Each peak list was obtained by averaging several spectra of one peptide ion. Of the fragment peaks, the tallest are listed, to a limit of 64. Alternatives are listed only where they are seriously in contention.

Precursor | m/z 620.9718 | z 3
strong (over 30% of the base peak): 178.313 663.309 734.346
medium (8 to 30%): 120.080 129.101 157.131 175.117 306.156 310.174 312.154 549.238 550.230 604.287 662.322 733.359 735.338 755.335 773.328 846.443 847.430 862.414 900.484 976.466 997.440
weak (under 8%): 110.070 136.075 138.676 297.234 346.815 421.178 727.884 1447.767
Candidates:
* ALTEANGDIELAIEN(deam)MR (80%)
* ALTEAN(deam)GDIELAIENMR (20%)
Protein match: Elongation factor Ts (tsf, P0A6P1)
Identified fragments, assuming the first:
a2	157.131
y1	175.117
y2	306.156
y3	421.178
y4	550.230
y5	663.309
y6	734.346
y6 iso1	735.338
y7	847.430
y8	976.466
b10-17	997.440

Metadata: The sample was taken from Escherichia coli. Fragmentation | HCD.